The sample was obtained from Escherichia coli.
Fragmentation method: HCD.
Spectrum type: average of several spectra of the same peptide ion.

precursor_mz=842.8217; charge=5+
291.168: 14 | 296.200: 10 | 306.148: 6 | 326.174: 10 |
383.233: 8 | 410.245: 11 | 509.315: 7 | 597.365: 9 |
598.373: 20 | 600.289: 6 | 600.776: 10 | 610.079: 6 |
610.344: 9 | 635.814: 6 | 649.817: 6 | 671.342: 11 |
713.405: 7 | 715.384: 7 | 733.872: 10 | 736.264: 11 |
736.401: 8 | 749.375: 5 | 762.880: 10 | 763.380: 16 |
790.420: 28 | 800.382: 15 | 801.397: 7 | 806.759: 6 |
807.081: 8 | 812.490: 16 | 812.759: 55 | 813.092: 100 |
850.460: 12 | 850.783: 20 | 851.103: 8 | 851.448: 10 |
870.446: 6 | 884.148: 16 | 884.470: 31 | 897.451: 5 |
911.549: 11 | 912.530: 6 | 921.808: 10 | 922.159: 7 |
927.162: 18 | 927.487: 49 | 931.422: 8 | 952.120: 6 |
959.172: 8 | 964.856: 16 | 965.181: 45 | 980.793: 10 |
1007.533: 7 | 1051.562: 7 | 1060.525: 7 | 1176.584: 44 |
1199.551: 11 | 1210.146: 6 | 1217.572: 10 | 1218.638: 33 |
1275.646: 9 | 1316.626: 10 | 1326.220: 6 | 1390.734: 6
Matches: {"AKEDNIEMQGTVLETLPN(+0.98)TMFRVELEN(+0.98)GHVVTAHISGK": 0.90}
PTMs: deamidation on N18 and deamidation on N27 | Formula: C181H293N49O62S2 | Calculated monoisotopic mass: 4209.0722 Da | Matched intensity: 18% | Backbone bonds with an ion: 11 of 37 | Species: Escherichia coli | Residues whose order the peaks leave open: A1-I6, Q9-T11, E14-T15, L16-H29, T32-I35, S36-K38
Assignments: 291.17: y3+, 713.41: y7+, 812.49: y8+, 911.55: y9+, 851.10: y23+++, 671.34: b6+, 800.38: b7+, 931.42: b8+, 1217.57: b11+, 1316.63: b12+, 715.38: b13++, 1199.55: b11-H2O+, 600.29: b11-H2O++, 600.78: b11-NH3++, 649.82: b12-H2O++, 801.40: b7+ 13C, 851.45: y23+++ 13C